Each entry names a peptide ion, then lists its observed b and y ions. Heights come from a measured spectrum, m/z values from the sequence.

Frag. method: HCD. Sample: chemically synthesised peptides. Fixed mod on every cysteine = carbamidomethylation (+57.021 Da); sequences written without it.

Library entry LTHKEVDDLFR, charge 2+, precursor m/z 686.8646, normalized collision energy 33
175.119 , 13 (y1)
215.139 , 3 (b2)
322.187 , 3 (y2)
352.198 , 20 (b3)
435.271 , 31 (y3)
480.293 , 9 (b4)
511.269 , 13 (y8²⁺)
550.298 , 25 (y4)
579.799 , 100 (y9²⁺)
609.336 , 8 (b5)
630.323 , 24 (y10²⁺)
665.325 , 14 (y5)
708.404 , 2 (b6)
764.394 , 28 (y6)
823.431 , 4 (b7)
893.436 , 79 (y7)
938.458 , 4 (b8)
1021.531 , 69 (y8)
1051.542 , 1 (b9)
1158.590 , 9 (y9)

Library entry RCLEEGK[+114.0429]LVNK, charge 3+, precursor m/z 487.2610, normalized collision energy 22
147.113 , 33 (y1)
261.156 , 82 (y2)
280.136 , 13 (b4²⁺)
317.139 , 16 (b2)
344.658 , 10 (b5²⁺)
358.227 , 21 (y5²⁺)
360.224 , 55 (y3)
386.737 , 56 (y6²⁺)
430.223 , 60 (b3)
451.259 , 30 (y7²⁺)
473.308 , 88 (y4)
494.237 , 57 (b7²⁺)
515.780 , 6 (y8²⁺)
550.779 , 53 (b8²⁺)
559.266 , 100 (b4)
600.314 , 81 (b9²⁺)
657.335 , 43 (b10²⁺)
688.308 , 59 (b5)
715.446 , 20 (y5)
745.330 , 21 (b6)
772.468 , 53 (y6)
901.510 , 27 (y7)
987.468 , 9 (b7)

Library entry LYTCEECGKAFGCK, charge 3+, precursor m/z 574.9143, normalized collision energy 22
277.155 , 15 (b2)
378.202 , 2 (b3)
528.734 , 2 (y9²⁺)
582.270 , 1 (y5)
593.255 , 4 (y10²⁺)
673.270 , 15 (y11²⁺)
723.794 , 100 (y12²⁺)
796.318 , 2 (b6)
805.326 , 17 (y13²⁺)

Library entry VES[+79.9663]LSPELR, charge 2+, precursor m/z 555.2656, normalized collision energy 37
175.119 , 23 (y1)
229.118 , 21 (b2)
257.653 , 17 (y4²⁺)
288.203 , 45 (y2)
301.169 , 6 (y5²⁺)
396.117 , 5 (b3)
417.246 , 8 (y3)
514.298 , 100 (y4)
601.330 , 79 (y5)
714.414 , 28 (y6)
881.413 , 6 (y7)

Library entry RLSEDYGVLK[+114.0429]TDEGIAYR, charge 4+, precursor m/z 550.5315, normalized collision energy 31
175.119 , 16 (y1)
261.655 , 2 (y4²⁺)
301.151 , 2 (b5²⁺)
338.182 , 17 (y2)
357.224 , 4 (b3)
409.219 , 78 (y3)
411.193 , 8 (b7²⁺)
412.201 , 2 (y7²⁺)
460.727 , 2 (b8²⁺)
486.267 , 10 (b4)
517.269 , 4 (b9²⁺)
522.303 , 13 (y4)
579.325 , 35 (y5)
583.794 , 38 (y9²⁺)
601.294 , 100 (b5)
621.315 , 3 (b16³⁺)
638.338 , 3 (b10²⁺)
640.336 , 51 (y10²⁺)
689.870 , 5 (y11²⁺)
708.367 , 20 (y6)
718.381 , 13 (y12²⁺)
746.376 , 4 (b12²⁺)
764.357 , 14 (b6)
821.379 , 74 (b7)
823.394 , 26 (y7)
839.408 , 6 (b14²⁺)
920.447 , 32 (b8)
924.442 , 42 (y8)
1033.531 , 15 (b9)
1166.580 , 6 (y9)

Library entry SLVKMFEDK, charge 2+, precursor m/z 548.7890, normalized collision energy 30
147.113 , 43 (y1)
201.123 , 100 (b2)
262.140 , 61 (y2)
300.192 , 13 (b3)
391.182 , 10 (y3)
399.197 , 11 (y6²⁺)
428.287 , 2 (b4)
448.731 , 49 (y7²⁺)
505.273 , 15 (y8²⁺)
538.251 , 21 (y4)
559.327 , 15 (b5)
669.291 , 69 (y5)
706.396 , 11 (b6)
797.386 , 84 (y6)
835.438 , 18 (b7)
896.455 , 77 (y7)
950.465 , 13 (b8)